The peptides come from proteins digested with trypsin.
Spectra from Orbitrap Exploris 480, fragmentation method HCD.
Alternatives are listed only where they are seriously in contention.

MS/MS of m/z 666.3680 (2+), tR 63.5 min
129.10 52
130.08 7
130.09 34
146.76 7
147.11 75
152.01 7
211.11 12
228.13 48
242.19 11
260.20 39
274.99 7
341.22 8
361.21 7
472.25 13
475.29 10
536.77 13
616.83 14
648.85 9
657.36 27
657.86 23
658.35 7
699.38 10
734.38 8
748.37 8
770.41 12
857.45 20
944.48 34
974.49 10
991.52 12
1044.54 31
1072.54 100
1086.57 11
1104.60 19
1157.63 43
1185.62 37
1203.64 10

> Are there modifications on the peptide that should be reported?
None.

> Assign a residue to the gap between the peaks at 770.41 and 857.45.
gap=87.04; residue=serine (S); residue mass=87.03

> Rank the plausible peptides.
#1 VQLSRDASSQLK: 99%

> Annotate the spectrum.
y1-H2O 129.10 | y1-NH3 130.09 | y1 147.11 | b2-NH3 211.11 | b2 228.13 | y2-H2O 242.19 | y2 260.20 | b3 341.22 | LSRD internal 472.25 | y4 475.29 | b10^2 536.77 | y11^2 616.83 | parent-H2O^2 657.36 | parent-NH3^2 657.86 | b6 699.38 | y7 748.37 | b7 770.41 | b8 857.45 | b9 944.48 | y9-NH3 974.49 | y9 991.52 | a10 1044.54 | b10 1072.54 | y10 1104.60 | a11 1157.63 | b11 1185.62

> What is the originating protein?
Transcription initiation factor TFIID subunit 5 (LOC113506436, A0A7E5WY38), residues 157 to 168.

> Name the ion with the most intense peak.
m/z: 1072.54 | Ion: b10 | Description: the first 10 residues (VQLSRDASSQ), charge 1+

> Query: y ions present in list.
y1, y2, y4, y7, y9, y10 and y11.

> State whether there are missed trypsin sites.
Cleavage was missed after R5, for a total of 1.